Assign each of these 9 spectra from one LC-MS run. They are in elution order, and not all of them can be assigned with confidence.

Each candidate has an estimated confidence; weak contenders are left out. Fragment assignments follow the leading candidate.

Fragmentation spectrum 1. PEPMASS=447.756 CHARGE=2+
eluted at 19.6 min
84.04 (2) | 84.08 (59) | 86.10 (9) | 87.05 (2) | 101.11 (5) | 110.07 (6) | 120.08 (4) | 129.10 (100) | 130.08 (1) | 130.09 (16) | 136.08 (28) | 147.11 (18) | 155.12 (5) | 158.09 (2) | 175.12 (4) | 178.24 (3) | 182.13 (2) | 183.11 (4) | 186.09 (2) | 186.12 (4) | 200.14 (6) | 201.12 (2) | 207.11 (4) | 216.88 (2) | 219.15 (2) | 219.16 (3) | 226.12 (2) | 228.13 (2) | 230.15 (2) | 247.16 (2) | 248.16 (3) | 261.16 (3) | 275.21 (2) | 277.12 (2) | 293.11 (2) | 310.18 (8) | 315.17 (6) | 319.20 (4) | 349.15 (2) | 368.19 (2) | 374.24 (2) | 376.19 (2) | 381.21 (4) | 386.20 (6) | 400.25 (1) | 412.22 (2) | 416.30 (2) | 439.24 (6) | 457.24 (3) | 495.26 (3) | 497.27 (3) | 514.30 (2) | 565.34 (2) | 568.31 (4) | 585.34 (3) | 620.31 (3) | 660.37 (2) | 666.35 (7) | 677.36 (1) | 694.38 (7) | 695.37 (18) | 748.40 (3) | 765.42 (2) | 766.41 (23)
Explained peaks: 129.10 y1-H2O+; 84.08 immonium K-NH3; 136.08 immonium Y; 766.41 y7+; 147.11 y1+; 695.37 y6+; 130.09 y1-NH3+; 86.10 immonium L/I; 310.18 y2+; 439.24 precursor-NH3++; 386.20 ASLN internal; 200.14 b2+; 315.17 SLN internal; 101.11 a1+; 381.21 y3+; 183.11 b2-NH3+; 568.31 b6-NH3+; 495.26 y4+; 585.34 b6+; 497.27 b5-NH3+; 748.40 b7+; 349.15 NAY internal; 182.13 b2-H2O+; 87.05 immonium N; 514.30 b5+; 677.36 y6-H2O+; 400.25 b4+
Suggested sequence: KASLNAYK, 0.99
Molecular formula: C40H67N11O12; Monoisotopic mass: 893.4971 Da; Cleavages seen: 6 of 7; Precursor neutral mass: 893.497 Da; Stretches of unproven order: S3-L4

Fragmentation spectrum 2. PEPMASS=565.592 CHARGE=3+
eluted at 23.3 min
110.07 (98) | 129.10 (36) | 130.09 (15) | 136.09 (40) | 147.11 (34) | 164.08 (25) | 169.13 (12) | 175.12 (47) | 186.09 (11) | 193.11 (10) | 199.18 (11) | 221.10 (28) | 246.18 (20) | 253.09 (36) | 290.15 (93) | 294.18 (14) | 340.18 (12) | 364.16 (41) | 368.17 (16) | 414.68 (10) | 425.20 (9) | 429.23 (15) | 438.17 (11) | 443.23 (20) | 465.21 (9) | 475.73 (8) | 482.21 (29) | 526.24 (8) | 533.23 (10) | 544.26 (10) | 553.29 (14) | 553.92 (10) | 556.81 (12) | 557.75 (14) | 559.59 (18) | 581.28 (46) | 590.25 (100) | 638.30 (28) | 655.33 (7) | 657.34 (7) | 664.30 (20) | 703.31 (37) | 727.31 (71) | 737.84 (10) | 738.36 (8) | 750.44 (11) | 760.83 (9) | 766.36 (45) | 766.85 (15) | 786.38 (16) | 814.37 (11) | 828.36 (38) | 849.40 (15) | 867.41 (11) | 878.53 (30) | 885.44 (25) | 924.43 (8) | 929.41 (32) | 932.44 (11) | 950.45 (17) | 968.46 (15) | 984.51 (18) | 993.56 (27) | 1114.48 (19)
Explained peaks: 590.25 y5+; 110.07 immonium H; 290.15 y2+; 727.31 y6+; 175.12 y1+; 581.28 b6+; 766.36 b8+; 364.16 y6++; 136.09 a1+; 828.36 y7+; 703.31 b14++; 929.41 y8+; 482.21 b5+; 221.10 b2+; 638.30 b7+; 164.08 b1+; 664.30 y13++; 1114.48 y10+; 559.59 precursor-H2O+++; 950.45 b10-H2O+; 368.17 b3+; 849.40 b9-H2O+; 968.46 b10+; 557.75 y10++; 553.29 a6+; 340.18 a3+; 867.41 b9+; 186.09 GQ internal; 438.17 HGQD internal; 533.23 y4+; 414.68 y7++; 737.84 y14++; 193.11 a2+; 544.26 b11-H2O++; 760.83 b15++; 465.21 y8++; 475.73 b10-H2O++
Suggested sequence: [+26.0157]-HGFGGVGQTTHGQDDR, 0.65
Precursor neutral mass: 1693.754 Da

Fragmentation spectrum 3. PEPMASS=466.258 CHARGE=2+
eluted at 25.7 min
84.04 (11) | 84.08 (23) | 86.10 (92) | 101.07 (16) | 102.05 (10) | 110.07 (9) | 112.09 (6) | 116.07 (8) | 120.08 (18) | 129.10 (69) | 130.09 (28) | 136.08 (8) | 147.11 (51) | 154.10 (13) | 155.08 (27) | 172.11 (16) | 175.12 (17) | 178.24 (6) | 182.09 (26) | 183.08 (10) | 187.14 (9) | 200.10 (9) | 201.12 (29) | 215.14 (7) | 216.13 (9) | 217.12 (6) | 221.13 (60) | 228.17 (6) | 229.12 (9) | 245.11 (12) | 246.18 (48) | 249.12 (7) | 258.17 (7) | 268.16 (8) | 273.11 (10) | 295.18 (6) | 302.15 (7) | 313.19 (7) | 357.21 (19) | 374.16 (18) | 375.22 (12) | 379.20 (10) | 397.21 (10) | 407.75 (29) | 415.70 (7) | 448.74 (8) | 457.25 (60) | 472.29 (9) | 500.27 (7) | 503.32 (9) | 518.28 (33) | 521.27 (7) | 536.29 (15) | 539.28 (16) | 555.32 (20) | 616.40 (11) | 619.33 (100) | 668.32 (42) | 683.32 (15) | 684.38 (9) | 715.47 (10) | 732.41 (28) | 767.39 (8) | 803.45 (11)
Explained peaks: 619.33 y5+; 86.10 immonium L/I; 129.10 y1-H2O+; 457.25 precursor-H2O++; 147.11 y1+; 246.18 y2+; 668.32 b6-H2O+; 518.28 y4+; 201.12 EV-CO internal; 732.41 y6+; 130.09 y1-NH3+; 182.09 b2-H2O+; 84.08 immonium K-NH3; 357.21 y3-H2O+; 374.16 TE[+14.0157]E internal; 101.07 a1+; 172.11 a2+; 539.28 b5-H2O+; 375.22 y3+; 245.11 TE[+14.0157] internal; 84.04 immonium E-H2O; 803.45 y7+; 273.11 E[+14.0157]E internal; 102.05 immonium E; 183.08 b2-NH3+; 397.21 b4-NH3+; 200.10 b2+; 187.14 LT-CO internal; 229.12 EV internal; 767.39 b7-H2O+; 313.19 b3+; 500.27 y4-H2O+; 215.14 LT internal; 295.18 b3-H2O+; 228.17 y2-H2O+; 217.12 TE[+14.0157]-CO internal
Suggested sequence: QALTE[+14.0157]EVK, 0.90
Molecular formula: C40H70N10O15; Monoisotopic mass: 930.5022 Da; Cleavages seen: 7 of 7; Precursor neutral mass: 930.501 Da; Stretches of unproven order: none

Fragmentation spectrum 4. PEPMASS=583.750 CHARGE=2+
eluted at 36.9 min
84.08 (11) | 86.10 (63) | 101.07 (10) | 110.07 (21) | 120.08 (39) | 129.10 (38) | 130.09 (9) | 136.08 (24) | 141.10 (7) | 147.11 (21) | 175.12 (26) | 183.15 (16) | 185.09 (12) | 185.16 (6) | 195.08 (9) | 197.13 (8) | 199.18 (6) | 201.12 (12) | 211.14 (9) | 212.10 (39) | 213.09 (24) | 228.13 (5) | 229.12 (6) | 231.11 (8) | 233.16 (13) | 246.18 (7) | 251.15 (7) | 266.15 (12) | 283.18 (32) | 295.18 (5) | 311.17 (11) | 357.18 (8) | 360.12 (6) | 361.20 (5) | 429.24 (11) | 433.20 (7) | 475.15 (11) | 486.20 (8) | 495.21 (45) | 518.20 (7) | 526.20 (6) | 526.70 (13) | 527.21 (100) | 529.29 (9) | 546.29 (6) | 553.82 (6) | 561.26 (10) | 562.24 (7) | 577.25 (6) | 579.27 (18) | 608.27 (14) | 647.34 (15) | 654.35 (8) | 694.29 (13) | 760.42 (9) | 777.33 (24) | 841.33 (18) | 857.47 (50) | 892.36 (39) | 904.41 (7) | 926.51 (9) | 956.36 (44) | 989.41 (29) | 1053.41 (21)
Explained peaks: 527.21 y7++; 86.10 immonium L/I; 495.21 y7-CH4SO++; 956.36 y6+; 892.36 y6-CH4SO+; 989.41 y7-CH4SO+; 175.12 y1+; 777.33 y5-CH4SO+; 1053.41 y7+; 841.33 y5+; 579.27 y3+; 183.15 a2+; 694.29 y4+; 475.15 PDM[+15.9949]D internal; 561.26 y3-H2O+; 211.14 b2+; 518.20 y7-H2O++; 562.24 y3-NH3+; 360.12 PDM[+15.9949] internal; 361.20 y2+
Suggested sequence: IPDM[+15.9949]DW[+31.9898]WR, 0.85 or IPDM[+15.9949]DWW[+31.9898]R, 0.05
The peaks do not settle the modification site.
Molecular formula: C52H71N13O16S; Monoisotopic mass: 1165.4862 Da; Cleavages seen: 7 of 7; Precursor neutral mass: 1165.485 Da; Stretches of unproven order: none

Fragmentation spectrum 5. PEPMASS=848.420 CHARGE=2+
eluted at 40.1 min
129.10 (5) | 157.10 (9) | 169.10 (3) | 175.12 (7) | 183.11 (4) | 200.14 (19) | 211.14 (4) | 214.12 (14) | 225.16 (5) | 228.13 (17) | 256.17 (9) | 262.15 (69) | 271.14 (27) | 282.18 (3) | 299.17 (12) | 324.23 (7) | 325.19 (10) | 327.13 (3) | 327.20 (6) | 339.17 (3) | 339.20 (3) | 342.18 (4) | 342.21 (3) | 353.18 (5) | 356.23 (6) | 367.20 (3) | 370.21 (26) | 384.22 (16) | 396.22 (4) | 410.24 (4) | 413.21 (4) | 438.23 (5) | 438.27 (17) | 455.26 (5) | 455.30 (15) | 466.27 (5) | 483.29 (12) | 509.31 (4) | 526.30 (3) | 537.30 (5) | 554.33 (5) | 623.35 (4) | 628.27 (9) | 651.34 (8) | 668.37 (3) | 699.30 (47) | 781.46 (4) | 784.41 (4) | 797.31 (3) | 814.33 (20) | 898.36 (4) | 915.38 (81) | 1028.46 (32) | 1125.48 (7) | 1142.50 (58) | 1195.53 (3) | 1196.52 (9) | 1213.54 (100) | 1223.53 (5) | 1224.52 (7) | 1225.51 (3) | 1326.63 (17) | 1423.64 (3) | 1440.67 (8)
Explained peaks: 1213.54 y12+; 915.38 y9+; 262.15 y2+; 1142.50 y11+; 699.30 y7+; 1028.46 y10+; 271.14 GVN internal; 370.21 b4+; 814.33 y8+; 200.14 NI-CO internal; 228.13 NI internal; 1326.63 y13+; 384.22 GVNI internal; 455.30 a5+; 214.12 VN internal; 299.17 NIA internal; 483.29 b5+; 628.27 y6+; 1196.52 y12-NH3+; 256.17 b3+; 157.10 b2+; 1440.67 y14+; 651.34 b7-NH3+; 175.12 y1+; 1125.48 y11-NH3+; 327.20 VNI internal; 466.27 b5-NH3+; 537.30 b6-NH3+; 353.18 b4-NH3+; 554.33 b6+; 129.10 a2+; 781.46 b8+; 898.36 y9-NH3+; 413.21 NIAN internal; 1195.53 y12-H2O+; 342.21 a4+; 1423.64 y14-NH3+; 668.37 b7+; 797.31 y8-NH3+
Suggested sequence: VGVNIANITDAD[-18.0106]GPDSR, 0.45 or VGVNIANITDADGPD[-18.0106]SR, 0.45
The peaks do not settle the modification site.
Precursor neutral mass: 1694.825 Da

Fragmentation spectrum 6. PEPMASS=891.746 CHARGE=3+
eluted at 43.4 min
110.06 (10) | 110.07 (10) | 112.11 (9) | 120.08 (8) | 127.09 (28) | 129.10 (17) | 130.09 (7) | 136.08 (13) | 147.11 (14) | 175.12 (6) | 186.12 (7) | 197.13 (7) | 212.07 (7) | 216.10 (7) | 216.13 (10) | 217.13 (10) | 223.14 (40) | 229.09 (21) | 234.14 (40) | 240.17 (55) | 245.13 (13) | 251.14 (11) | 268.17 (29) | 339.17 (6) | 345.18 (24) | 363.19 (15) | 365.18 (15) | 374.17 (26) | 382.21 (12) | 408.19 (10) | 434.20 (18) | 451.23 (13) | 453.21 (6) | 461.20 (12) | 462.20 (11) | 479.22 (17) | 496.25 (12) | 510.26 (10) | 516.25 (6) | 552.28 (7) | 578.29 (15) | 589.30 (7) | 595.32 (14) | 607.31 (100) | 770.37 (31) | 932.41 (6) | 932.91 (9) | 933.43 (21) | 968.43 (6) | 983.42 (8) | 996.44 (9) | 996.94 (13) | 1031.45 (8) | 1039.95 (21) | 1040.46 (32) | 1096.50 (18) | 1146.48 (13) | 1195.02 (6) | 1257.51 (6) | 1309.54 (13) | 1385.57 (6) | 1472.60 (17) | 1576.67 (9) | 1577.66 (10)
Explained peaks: 607.31 y5+; 240.17 a2+; 234.14 y2+; 1040.46 y18++ isotope; 770.37 y6+; 268.17 b2+; 127.09 a1+; 374.17 PFE internal; 345.18 y3-H2O+; 1039.95 y18++; 229.09 NN internal; 933.43 y7+; 1096.50 y8+; 129.10 y1-H2O+; 479.22 b4-NH3+; 578.29 b5-NH3+; 363.19 y3+; 365.18 b3-NH3+; 595.32 b5+; 147.11 y1+; 136.08 immonium Y; 996.94 y17++ isotope; 245.13 PF internal; 461.20 PFES internal; 496.25 b4+; 382.21 b3+; 251.14 b2-NH3+; 510.26 y4+; 408.19 YPF internal; 216.13 y2-H2O+; 217.13 PF-CO internal; 110.07 immonium H; 1577.66 y12+ isotope; 932.91 y15++ isotope; 996.44 y17++; 1576.67 y12+; 1031.45 y18-NH3++; 120.08 immonium F; 589.30 y5-H2O+; 216.10 SGA internal; 130.09 y1-NH3+; 932.41 y15++; 1195.02 y21-NH3++
Suggested sequence: [+26.0157]-QLNNVSGASSLNDNHYYYPFESK, 0.80
Precursor neutral mass: 2672.216 Da

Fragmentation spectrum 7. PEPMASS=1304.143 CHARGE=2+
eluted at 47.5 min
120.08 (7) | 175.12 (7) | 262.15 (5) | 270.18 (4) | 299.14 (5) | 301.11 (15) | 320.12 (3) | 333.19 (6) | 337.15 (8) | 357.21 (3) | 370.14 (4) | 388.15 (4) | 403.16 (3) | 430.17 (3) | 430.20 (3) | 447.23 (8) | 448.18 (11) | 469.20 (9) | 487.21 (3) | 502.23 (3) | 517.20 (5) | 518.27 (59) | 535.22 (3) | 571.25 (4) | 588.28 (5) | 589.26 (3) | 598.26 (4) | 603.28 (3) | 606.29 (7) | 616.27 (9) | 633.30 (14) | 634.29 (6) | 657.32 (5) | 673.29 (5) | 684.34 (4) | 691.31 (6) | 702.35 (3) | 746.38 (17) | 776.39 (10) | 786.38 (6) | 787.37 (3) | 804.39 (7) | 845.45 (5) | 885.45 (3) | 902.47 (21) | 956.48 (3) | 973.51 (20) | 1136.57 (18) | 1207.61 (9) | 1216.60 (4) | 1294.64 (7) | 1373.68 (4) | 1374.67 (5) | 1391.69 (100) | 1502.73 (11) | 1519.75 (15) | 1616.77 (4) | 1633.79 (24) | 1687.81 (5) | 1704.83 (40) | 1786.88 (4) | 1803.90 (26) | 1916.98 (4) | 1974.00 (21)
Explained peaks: 1391.69 y14+; 518.27 y5+; 1704.83 y17+; 1803.90 y18+; 1633.79 y16+; 902.47 y9+; 1974.00 y20+; 973.51 y10+; 1136.57 y11+; 746.38 y7+; 1519.75 y15+; 301.11 N[+0.9840]GQ internal; 633.30 y6+; 448.18 b4+; 1502.73 y15-NH3+; 776.39 a8+; 616.27 b6-H2O+; 1207.61 y12+; 447.23 y4+; 120.08 immonium F; 1294.64 y13+; 804.39 b8+; 175.12 y1+; 333.19 y3+; 786.38 b8-H2O+; 691.31 b7+; 262.15 y2+; 1374.67 y14-NH3+; 673.29 b7-H2O+; 517.20 b5-H2O+; 1687.81 b17-H2O+; 845.45 y8+; 270.18 VGI internal; 1616.77 b16-H2O+; 1786.88 y18-NH3+; 1916.98 y19+; 388.15 N[+0.9840]GQS internal; 1216.60 b12+; 1373.68 y14-H2O+; 320.12 b3+; 885.45 b9-H2O+; 430.17 b4-H2O+; 535.22 b5+; 956.48 b10-H2O+; 430.20 y4-NH3+; 357.21 SVGI internal
Suggested sequence: FN[+0.9840]GQSVGIVANQPSAYAGVLDANASR, 0.95
Molecular formula: C112H175N33O39; Monoisotopic mass: 2606.2725 Da; Cleavages seen: 23 of 25; Precursor neutral mass: 2606.271 Da; Stretches of unproven order: F1-G3

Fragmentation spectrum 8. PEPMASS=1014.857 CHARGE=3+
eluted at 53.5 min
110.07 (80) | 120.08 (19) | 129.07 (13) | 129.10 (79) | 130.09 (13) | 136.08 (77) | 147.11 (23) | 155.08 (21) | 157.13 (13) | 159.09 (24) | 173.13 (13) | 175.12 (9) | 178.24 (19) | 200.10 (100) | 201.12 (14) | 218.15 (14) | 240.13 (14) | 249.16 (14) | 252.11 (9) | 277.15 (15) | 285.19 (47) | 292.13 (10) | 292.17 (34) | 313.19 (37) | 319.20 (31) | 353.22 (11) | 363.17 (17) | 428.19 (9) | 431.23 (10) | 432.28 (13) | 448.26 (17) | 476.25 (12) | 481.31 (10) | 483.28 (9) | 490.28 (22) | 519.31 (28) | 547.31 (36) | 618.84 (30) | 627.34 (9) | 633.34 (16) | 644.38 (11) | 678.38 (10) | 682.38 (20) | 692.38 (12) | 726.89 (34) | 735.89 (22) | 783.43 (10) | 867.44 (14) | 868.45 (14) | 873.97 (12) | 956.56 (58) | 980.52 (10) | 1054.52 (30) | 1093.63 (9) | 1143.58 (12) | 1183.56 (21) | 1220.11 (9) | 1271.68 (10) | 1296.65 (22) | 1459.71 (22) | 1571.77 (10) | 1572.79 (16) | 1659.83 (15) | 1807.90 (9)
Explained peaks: 200.10 b3+; 110.07 immonium H; 129.10 y1-H2O+; 136.08 immonium Y; 956.56 b10+; 285.19 a4+; 313.19 b4+; 547.31 b11++; 726.89 b14-H2O++; 292.17 YK internal; 319.20 y3+; 618.84 b12++; 1054.52 y9+; 519.31 y5+; 159.09 immonium W; 147.11 y1+; 1459.71 y12+; 1296.65 y11+; 490.28 PAALH internal; 735.89 b14++; 1183.56 y10+; 682.38 y6+; 120.08 immonium F; 448.26 a5+; 1572.79 y13+; 633.34 PAALHE[+14.0157] internal; 1659.83 y14+; 277.15 IY internal; 240.13 PAA internal; 868.45 y7+; 201.12 y2-NH3+; 249.16 IY-CO internal; 218.15 y2+; 432.28 y4+; 129.07 b2+; 130.09 y1-NH3+; 692.38 b13++; 476.25 b5+; 873.97 b16++; 353.22 PAAL internal; 783.43 b15-H2O++; 428.19 HE[+14.0157]F internal; 1220.11 y21++
Suggested sequence: GAAIYKPAALHE[+14.0157]FSLYLEGEWYSLTAK, 0.90
Molecular formula: C145H212N32O40; Monoisotopic mass: 3041.5539 Da; Cleavages seen: 21 of 26; Precursor neutral mass: 3041.549 Da; Stretches of unproven order: G1-A2, P7-L10, G19-E20

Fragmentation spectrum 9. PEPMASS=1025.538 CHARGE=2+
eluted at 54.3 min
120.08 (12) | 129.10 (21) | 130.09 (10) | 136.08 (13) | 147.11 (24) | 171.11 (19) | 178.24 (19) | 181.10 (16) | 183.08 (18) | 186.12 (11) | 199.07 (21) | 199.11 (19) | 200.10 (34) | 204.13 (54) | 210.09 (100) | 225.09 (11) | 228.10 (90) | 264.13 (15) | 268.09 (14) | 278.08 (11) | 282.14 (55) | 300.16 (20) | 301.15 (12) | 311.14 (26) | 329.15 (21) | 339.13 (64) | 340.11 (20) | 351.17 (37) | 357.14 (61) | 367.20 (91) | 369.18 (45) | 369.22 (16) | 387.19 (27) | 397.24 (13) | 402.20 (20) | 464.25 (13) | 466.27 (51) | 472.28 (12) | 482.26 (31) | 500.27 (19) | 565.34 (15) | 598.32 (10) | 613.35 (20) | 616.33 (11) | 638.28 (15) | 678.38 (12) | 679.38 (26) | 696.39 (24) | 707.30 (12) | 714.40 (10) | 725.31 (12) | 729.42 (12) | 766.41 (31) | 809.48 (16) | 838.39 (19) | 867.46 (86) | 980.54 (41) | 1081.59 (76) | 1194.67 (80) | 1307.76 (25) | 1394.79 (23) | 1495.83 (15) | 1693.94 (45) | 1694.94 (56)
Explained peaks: 210.09 b2-H2O+; 367.20 y3+; 228.10 b2+; 867.46 y8+; 1194.67 y11+; 1081.59 y10+; 339.13 b3-H2O+; 357.14 b3+; 1694.94 y16+ isotope; 282.14 PTT-H2O internal; 204.13 y2+; 466.27 y4+; 1693.94 y16+; 980.54 y9+; 200.10 a2+; 482.26 y9-NH3++; 766.41 y7+; 387.19 PTTS internal; 679.38 y6+; 1307.76 y12+; 147.11 y1+; 1394.79 y13+; 329.15 a3+; 129.10 y1-H2O+; 613.35 PTTSIL internal; 300.16 PTT internal; 340.11 b3-NH3+; 402.20 TSNV internal; 199.11 PT internal; 838.39 b8-H2O+; 171.11 PT-CO internal; 500.27 PTTSI internal; 181.10 PT-H2O internal; 1495.83 y14+; 565.34 y5+; 638.28 b6-H2O+; 136.08 immonium Y; 301.15 SNV internal; 725.31 b7-H2O+; 186.12 y2-H2O+; 130.09 y1-NH3+
Suggested sequence: [+26.0157]-NSEPTTSILTITSNVVYGK, 0.85
Monoisotopic mass: 2049.0630 Da; Cleavages seen: 16 of 18; Precursor neutral mass: 2049.061 Da; Stretches of unproven order: N1-S2, P4-T5

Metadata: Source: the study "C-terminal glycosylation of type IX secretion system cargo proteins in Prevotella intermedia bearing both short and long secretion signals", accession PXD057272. Sample species: Prevotella intermedia ATCC 25611 = DSM 20706. Recorded for this sample: strain: ATCC 25611; medium: brain-heart infusion and tryptic soy broth with hemin, vitamin K and cysteine; time: 24 h growth. Enzymatic digestion was performed using trypsin. Note that the instrument was Orbitrap Fusion Lumos.